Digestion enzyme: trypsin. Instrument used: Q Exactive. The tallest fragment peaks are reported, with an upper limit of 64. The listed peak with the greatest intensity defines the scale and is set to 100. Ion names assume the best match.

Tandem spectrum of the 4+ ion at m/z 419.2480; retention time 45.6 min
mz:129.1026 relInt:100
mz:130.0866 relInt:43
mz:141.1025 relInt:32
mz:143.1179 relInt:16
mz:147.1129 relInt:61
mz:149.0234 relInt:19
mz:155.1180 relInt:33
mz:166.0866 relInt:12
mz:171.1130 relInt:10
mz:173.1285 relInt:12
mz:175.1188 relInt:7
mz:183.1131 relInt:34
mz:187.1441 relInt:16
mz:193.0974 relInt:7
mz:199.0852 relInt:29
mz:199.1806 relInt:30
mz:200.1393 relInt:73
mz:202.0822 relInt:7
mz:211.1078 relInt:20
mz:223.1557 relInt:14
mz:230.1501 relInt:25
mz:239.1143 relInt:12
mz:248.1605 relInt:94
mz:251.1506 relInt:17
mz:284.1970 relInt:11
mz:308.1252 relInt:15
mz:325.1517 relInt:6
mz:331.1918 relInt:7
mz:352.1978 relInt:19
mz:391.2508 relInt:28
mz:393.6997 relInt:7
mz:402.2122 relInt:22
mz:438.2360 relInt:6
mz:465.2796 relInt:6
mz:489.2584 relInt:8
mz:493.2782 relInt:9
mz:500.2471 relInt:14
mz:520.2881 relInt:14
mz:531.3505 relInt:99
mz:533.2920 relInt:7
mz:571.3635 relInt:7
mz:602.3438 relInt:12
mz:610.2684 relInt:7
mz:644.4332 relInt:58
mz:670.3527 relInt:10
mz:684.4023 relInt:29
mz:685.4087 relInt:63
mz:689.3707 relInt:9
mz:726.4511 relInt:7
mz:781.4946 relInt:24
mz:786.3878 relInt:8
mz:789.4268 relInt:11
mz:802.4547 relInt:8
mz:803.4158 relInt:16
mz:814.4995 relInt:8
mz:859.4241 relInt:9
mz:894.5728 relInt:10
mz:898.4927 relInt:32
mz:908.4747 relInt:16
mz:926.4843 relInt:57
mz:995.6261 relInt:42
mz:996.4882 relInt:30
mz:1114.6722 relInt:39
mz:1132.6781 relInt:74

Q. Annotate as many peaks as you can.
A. 147.1129 = y1 +K | 248.1605 = y2 +T | 531.3505 = y5 +IGI | 644.4332 = y6 +L | 781.4946 = y7 +H | 391.2508 = y7 2+ | 894.5728 = y8 +I | 995.6261 = y9 +T | 1132.6781 = y10 +H | 129.1026 = y1-H2O | 130.0866 = y1-NH3 | 230.1501 = y2-H2O | 1114.6722 = y10-H2O | 211.1078 = b2-NH3 | 325.1517 = b3-NH3 | 438.2360 = b8-H2O 2+ | 200.1393 = a2 | 143.1179 = int. IG-CO | 171.1130 = int. IG | 202.0822 = int. NS | 223.1557 = int. LH-CO | 239.1143 = int. HT | 251.1506 = int. LH | 284.1970 = int. LIG | 352.1978 = int. LHT | 465.2796 = int. LHTI | 489.2584 = int. HTIH

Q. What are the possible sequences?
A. NINSLHTIHLIGITK
Match confidence: confident, 99%

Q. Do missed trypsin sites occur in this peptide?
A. No missed sites.

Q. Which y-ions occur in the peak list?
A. y1, y2, y5, y6, y7, y8, y9 and y10.